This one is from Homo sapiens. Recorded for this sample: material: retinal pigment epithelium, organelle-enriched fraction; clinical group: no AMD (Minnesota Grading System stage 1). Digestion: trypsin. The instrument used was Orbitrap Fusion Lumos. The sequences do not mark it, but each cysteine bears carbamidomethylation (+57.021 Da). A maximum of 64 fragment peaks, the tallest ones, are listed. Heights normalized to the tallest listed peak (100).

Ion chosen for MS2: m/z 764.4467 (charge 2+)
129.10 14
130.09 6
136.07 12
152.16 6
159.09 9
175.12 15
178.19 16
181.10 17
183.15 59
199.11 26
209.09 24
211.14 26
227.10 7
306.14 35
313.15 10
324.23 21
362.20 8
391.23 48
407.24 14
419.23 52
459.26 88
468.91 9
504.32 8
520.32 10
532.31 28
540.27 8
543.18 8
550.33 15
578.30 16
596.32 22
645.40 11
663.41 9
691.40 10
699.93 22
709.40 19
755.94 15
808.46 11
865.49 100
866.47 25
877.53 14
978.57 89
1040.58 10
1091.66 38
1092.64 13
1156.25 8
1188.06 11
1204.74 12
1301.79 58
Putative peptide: EPPLLLGVLHPNTK 99%
PTMs: none
Elemental formula: C71H118N18O19
Theoretical neutral mass: 1526.8821 Da
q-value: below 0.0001
Annotation: y3 at 362.20, y4 at 459.26, y5 at 596.32, y6 at 709.40, y7 at 808.46, y8 at 865.49, y9 at 978.57, y10 at 1091.66, y11 at 1204.74, y12 at 1301.79, y13²⁺ at 699.93, b2 at 227.10, b5 at 550.33, b6 at 663.41, b13²⁺ at 691.40, y1-H2O at 129.10, y1-NH3 at 130.09, y5-H2O at 578.30, b2-H2O at 209.09, b3-H2O at 306.14, b4-H2O at 419.23, b5-H2O at 532.31, b6-H2O at 645.40, a2 at 199.11, precursor-NH3²⁺ at 755.94, internal PL-CO at 183.15, internal PL at 211.14, internal PNT at 313.15, internal PLL at 324.23, internal GVLH at 407.24